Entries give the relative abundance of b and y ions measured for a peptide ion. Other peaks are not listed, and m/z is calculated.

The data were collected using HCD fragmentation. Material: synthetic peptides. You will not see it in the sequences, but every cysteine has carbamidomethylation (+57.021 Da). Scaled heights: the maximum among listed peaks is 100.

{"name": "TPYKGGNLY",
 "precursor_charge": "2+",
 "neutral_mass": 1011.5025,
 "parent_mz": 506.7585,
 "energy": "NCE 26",
 "mzs": [182.081,199.108,295.165,359.680,362.171,407.708,416.222,456.235,490.266,523.251,547.287,604.309,651.346,718.352,814.409,831.436,911.462],
 "intensities": [100,13,11,4,3,30,11,94,4,1,2,3,14,53,63,71,23],
 "annotation": ["y1","b2","y2","b7 2+","b3","y7 2+","b8 2+","y8 2+","b4","y5","b5","b6","y6","b7","y7","b8","y8"]}

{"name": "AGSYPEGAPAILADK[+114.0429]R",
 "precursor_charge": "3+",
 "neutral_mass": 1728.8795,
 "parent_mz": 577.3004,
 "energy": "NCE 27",
 "mzs": [129.066,175.119,209.132,216.098,302.164,358.706,379.161,415.248,417.257,499.293,532.284,563.322,603.321,605.257,627.844,662.278,676.370,716.405,733.315,757.902,801.418,829.489,829.928,900.526,901.405,997.579,1014.489,1068.616,1125.637,1127.573,1254.680],
 "intensities": [3,2,2,10,3,10,4,2,18,16,20,1,50,1,2,2,100,41,9,6,1,9,1,5,18,35,13,1,6,1,2],
 "annotation": ["b2","y1","y2 2+","b3","y4 2+","y5 2+","b4","y6 2+","y2","y8 2+","y3","y10 2+","y4","b6","y11 2+","b7","y12 2+","y5","b8","y13 2+","y14 2+","y6","y15 2+","y7","b10","y8","b11","y9","y10","b12","y11"]}

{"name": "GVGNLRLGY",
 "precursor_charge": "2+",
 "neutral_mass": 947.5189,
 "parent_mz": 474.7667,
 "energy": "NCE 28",
 "mzs": [157.097,182.081,214.119,239.103,328.162,352.187,384.230,396.722,441.246,446.256,508.288,597.347,621.372,710.431,735.415,767.452,792.436],
 "intensities": [27,11,5,9,2,3,1,3,3,3,16,5,15,3,10,4,100],
 "annotation": ["b2","y1","b3","y2","b4","y3","b8 2+","y7 2+","b5","y8 2+","y4","b6","y5","b7","y6","b8","y7"]}

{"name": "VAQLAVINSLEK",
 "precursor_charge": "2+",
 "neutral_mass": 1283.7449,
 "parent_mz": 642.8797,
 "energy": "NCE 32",
 "mzs": [147.113,171.113,276.155,299.171,389.239,401.737,412.255,476.271,483.293,582.361,590.314,703.398,802.467,873.504,986.588,1114.647,1185.684],
 "intensities": [7,35,9,88,7,2,14,16,14,5,35,66,62,100,56,8,5],
 "annotation": ["y1","b2","y2","b3","y3","y7 2+","b4","y4","b5","b6","y5","y6","y7","y8","y9","y10","y11"]}

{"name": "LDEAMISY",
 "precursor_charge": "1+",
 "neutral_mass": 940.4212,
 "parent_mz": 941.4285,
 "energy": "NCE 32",
 "mzs": [182.081,229.118,269.113,358.161,382.197,429.198,513.238,560.238,673.323,760.355],
 "intensities": [5,51,22,46,3,100,1,40,3,3],
 "annotation": ["y1","b2","y2","b3","y3","b4","y4","b5","b6","b7"]}

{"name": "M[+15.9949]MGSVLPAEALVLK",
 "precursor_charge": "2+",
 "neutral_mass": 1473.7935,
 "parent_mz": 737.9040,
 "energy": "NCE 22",
 "mzs": [147.113,260.197,279.083,336.105,359.265,423.137,472.349,522.205,543.386,635.289,672.429,743.466,840.519,953.603,1003.459,1052.671,1116.543,1139.703,1196.725,1215.611,1327.765],
 "intensities": [2,6,34,14,3,18,2,21,3,38,1,2,100,57,1,20,1,12,31,2,3],
 "annotation": ["y1","y2","b2","b3","y3","b4","y4","b5","y5","b6","y6","y7","y8","y9","b10","y10","b11","y11","y12","b12","y13"]}

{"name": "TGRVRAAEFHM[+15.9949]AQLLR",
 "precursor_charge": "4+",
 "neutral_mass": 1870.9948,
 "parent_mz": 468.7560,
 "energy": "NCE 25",
 "mzs": [158.092,175.119,265.176,285.677,288.203,300.695,374.213,375.869,401.287,421.236,424.880,442.742,448.559,491.246,494.770,516.276,519.949,528.940,529.346,563.299,566.635,600.383,636.817,651.835,672.336,736.365,747.418,792.907],
 "intensities": [2,13,2,4,9,2,28,69,25,45,100,4,41,24,41,14,3,9,35,82,2,41,2,2,3,2,10,1],
 "annotation": ["b3 2+","y1","y4 2+","b5 2+","y2","y5 2+","y6 2+","b10 3+","y3","b8 2+","b11 3+","y7 2+","b12 3+","b13 3+","b9 2+","y8 2+","y13 3+","b14 3+","y4","b10 2+","b15 3+","y5","b11 2+","y11 2+","b12 2+","b13 2+","y6","b14 2+"]}

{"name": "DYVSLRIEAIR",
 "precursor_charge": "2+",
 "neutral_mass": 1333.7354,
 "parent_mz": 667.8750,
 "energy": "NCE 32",
 "mzs": [175.119,279.098,288.203,359.240,378.166,435.780,465.198,479.296,488.283,528.830,601.367,610.362,734.383,976.510,1047.547,1160.631],
 "intensities": [25,22,1,13,4,2,2,3,3,3,9,100,3,8,7,9],
 "annotation": ["y1","b2","y2","y3","b3","y7 2+","b4","y8 2+","y4","y9 2+","y5","y10 2+","b6","b8","b9","b10"]}

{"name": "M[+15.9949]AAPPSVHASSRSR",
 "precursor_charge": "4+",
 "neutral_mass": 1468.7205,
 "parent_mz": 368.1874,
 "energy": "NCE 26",
 "mzs": [169.100,175.119,219.080,262.151,267.476,290.117,296.662,332.180,361.860,394.211,400.710,450.244,493.760,542.286,590.813,592.316,663.353],
 "intensities": [3,2,10,1,21,5,2,25,26,71,38,9,27,100,17,3,1],
 "annotation": ["y4 3+","y1","b2","y2","y7 3+","b3","y5 2+","y6 2+","y10 3+","y11 3+","y7 2+","y8 2+","y9 2+","y10 2+","y11 2+","y5","y6"]}

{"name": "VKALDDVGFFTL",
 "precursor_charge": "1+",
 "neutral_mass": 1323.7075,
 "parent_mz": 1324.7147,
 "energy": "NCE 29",
 "mzs": [228.171,233.150,299.208,380.218,412.292,527.319,642.346,683.376,741.414,798.436,913.430,945.504,1026.514,1092.572,1097.551,1193.620,1225.646],
 "intensities": [13,4,8,5,9,45,85,8,98,39,3,100,4,94,5,58,8],
 "annotation": ["b2","y2","b3","y3","b4","b5","b6","y6","b7","b8","y8","b9","y9","b10","y10","b11","y11"]}

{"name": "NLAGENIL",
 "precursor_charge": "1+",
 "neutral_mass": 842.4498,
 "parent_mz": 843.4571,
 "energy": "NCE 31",
 "mzs": [228.134,299.171,356.193,485.235,599.278,712.362],
 "intensities": [100,44,21,66,38,37],
 "annotation": ["b2","b3","b4","b5","b6","b7"]}